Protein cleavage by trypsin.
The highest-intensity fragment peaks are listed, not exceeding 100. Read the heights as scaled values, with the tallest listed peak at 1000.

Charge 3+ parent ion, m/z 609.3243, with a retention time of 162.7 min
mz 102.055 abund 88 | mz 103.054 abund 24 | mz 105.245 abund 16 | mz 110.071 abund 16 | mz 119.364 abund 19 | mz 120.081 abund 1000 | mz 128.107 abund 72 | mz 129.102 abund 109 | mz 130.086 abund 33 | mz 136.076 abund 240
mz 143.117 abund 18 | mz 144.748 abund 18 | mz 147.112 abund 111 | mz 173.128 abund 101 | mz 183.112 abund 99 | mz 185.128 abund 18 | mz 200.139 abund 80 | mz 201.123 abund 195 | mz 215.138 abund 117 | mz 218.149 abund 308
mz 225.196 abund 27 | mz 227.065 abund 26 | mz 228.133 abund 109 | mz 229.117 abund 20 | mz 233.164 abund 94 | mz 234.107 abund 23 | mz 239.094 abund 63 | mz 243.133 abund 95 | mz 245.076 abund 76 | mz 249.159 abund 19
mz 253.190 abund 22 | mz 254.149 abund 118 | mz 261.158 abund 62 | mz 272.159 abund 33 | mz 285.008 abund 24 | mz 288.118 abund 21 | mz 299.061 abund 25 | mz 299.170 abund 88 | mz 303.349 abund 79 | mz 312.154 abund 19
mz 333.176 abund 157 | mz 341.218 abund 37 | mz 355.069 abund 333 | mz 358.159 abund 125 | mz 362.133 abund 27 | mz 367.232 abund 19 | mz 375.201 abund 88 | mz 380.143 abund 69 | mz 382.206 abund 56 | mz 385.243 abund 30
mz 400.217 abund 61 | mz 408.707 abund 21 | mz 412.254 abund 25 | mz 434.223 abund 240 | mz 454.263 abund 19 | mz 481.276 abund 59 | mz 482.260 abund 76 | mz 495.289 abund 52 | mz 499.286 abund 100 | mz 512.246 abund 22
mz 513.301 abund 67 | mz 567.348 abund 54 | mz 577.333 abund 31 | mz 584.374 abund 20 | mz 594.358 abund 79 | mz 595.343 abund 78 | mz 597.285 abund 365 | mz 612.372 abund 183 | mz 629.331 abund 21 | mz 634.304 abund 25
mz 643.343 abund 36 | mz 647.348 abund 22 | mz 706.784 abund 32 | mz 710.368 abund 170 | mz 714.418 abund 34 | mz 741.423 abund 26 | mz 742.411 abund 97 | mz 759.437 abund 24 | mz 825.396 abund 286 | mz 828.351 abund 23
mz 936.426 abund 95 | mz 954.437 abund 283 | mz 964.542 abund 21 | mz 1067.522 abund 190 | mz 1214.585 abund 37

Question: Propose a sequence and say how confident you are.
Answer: VTALNLFLEDLYTDAK
Confidence: very strong, 99%
Runners-up: n/a

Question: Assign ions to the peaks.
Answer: [(120.08, "immonium F"), (597.29, "y5"), (218.15, "y2"), (825.40, "y7"), (954.44, "y8"), (136.08, "immonium Y"), (434.22, "y4"), (201.12, "b2"), (1067.52, "y9"), (612.37, "b6"), (710.37, "y6"), (333.18, "y3"), (358.16, "int. LED"), (254.15, "b3-18"), (215.14, "int. LE-28"), (147.11, "y1"), (228.13, "int. LN"), (129.10, "y1-18"), (173.13, "a2"), (499.29, "b5"), (183.11, "b2-18"), (742.41, "b7-17"), (243.13, "int. LE"), (936.43, "y8-18"), (233.16, "int. LF-28"), (375.20, "int. NLF"), (102.06, "immonium E"), (299.17, "int. ALN"), (200.14, "y2-18"), (594.36, "b6-18"), (595.34, "b6-17"), (482.26, "b5-17"), (245.08, "int. ED"), (380.14, "int. YTD"), (261.16, "int. LF"), (400.22, "int. TALN"), (481.28, "b5-18"), (341.22, "int. LNL"), (1214.59, "y10"), (130.09, "y1-17"), (272.16, "b3"), (385.24, "b4"), (362.13, "int. YTD-18"), (227.07, "int. ED-18"), (741.42, "b7-18"), (412.25, "int. ALNL"), (759.44, "b7"), (288.12, "int. TDA"), (584.37, "a6"), (229.12, "int. DL"), (367.23, "b4-18"), (185.13, "int. AL")]

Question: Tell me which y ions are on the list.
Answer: y1, y2, y3, y4, y5, y6, y7, y8, y9 and y10.

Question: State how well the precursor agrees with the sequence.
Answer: The calculated m/z is 609.3243, so the error is +0.1 ppm.

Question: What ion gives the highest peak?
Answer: Assignment for m/z 120.081: immonium F, i.e. the immonium ion of phenylalanine.

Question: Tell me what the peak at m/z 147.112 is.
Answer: m/z 147.112 represents y1, namely the last residue (K), charge 1+.